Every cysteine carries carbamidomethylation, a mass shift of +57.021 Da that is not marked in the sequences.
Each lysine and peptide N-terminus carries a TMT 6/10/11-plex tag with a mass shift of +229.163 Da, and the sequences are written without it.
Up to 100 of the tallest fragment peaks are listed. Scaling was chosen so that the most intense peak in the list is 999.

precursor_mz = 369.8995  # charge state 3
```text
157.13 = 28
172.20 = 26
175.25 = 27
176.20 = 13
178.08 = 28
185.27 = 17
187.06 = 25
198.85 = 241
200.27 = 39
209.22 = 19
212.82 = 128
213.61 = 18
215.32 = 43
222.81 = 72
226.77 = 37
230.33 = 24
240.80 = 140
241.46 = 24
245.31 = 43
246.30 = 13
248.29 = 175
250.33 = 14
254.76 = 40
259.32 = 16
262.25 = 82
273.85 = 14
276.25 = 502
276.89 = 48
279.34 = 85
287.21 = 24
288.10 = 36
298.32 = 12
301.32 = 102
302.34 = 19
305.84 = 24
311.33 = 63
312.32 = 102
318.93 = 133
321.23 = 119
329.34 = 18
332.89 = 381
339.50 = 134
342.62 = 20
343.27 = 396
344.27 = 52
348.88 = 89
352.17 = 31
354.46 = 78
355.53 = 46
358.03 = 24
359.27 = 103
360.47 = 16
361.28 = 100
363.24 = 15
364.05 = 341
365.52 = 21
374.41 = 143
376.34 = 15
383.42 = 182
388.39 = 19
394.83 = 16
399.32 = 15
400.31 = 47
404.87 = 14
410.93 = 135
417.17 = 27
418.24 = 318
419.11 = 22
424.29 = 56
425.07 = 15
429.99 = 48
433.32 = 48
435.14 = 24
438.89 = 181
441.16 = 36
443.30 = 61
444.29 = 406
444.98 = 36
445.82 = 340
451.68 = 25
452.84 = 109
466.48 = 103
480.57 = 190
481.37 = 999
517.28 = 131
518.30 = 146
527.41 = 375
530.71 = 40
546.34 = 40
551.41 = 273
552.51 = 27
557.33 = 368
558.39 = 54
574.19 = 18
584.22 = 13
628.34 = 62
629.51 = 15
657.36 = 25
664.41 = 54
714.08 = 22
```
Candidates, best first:
1. HLAITPAR (confidence 0.99)
Modified residues: only the fixed ones
Monoisotopic mass: 1106.6763 Da
Mass error: +0.3 ppm
Cleavages seen: 5 of 7
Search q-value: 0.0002
Protein: HECT domain E3 ubiquitin protein ligase 4 (Hectd4, E9Q2E4)
Organism: Mus musculus
Annotation: 175.25 = y1 | 343.27 = y3 | 444.29 = y4 | 557.33 = y5 | 279.34 = y5^2+ | 628.34 = y6 | 240.80 = b2^2+ | 551.41 = b3 | 276.25 = b3^2+ | 664.41 = b4 | 332.89 = b4^2+ | 383.42 = b5^2+ | 157.13 = y1-18 | 374.41 = b5-18^2+ | 364.05 = precursor-18^3+ | 552.51 = b3 isotope | 558.39 = y5 isotope | 629.51 = y6 isotope

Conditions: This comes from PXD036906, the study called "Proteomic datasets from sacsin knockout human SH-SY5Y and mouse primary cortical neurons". Species: Mus musculus. Protein cleavage by trypsin. How were the ions fragmented? By CID. The fragment scans are low resolution (about ±0.5 m/z).